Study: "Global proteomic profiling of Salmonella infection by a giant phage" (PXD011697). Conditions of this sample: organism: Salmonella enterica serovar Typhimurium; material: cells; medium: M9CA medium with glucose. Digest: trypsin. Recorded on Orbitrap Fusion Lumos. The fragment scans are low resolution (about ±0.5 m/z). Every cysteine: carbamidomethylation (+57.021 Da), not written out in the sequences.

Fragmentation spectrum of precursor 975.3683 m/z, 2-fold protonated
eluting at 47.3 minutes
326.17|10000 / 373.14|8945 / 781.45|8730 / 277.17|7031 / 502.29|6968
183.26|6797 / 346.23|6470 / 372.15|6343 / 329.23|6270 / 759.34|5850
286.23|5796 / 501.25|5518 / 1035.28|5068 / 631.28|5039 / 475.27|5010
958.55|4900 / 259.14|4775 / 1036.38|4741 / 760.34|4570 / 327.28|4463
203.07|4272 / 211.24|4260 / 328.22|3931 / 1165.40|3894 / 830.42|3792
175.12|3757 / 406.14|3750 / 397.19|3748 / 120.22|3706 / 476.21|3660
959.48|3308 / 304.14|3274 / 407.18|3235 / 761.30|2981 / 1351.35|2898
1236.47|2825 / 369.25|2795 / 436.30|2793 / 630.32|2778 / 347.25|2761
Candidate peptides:
  SDTSPLDAECDCYTCR - 0.90
PTMs: only the fixed ones | Elemental formula: C75H116N22O33S3 | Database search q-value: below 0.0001 | Precursor neutral mass: 1948.722 Da
Assigned peaks:
| m/z | ion |
|---|---|
| 436.30 | y3 |
| 759.34 | y5 |
| 203.07 | b2 |
| 304.14 | b3 |
| 1351.35 | b12 |
| 286.23 | b3-H2O |
| 373.14 | b4-H2O |
| 175.12 | y1 or a2 |